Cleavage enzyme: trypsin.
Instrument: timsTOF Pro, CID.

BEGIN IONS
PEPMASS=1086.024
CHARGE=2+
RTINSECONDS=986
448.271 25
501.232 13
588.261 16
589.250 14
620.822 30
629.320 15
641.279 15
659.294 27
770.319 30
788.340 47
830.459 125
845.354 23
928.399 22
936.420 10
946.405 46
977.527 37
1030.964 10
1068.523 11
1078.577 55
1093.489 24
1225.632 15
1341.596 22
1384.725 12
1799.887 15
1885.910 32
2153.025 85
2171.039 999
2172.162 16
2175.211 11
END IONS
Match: DGLSQSAEGTFTFPADVTTVK - very strong
Modified residues: none
Formula: C95H147N23O35
Theoretical neutral mass: 2170.0430 Da
Identified fragments: {"y(4)": 448.271, "b(5)": 501.232, "b(6)": 588.261, "b(7)-H2O": 641.279, "b(7)": 659.294, "b(8)-H2O": 770.319, "b(8)": 788.340, "y(8)": 830.459, "b(9)": 845.354, "b(10)-H2O": 928.399, "b(10)": 946.405, "y(9)": 977.527, "y(10)": 1078.577, "b(11)": 1093.489, "y(11)": 1225.632, "b(13)": 1341.596, "y(18)": 1885.910, "p": 2171.039}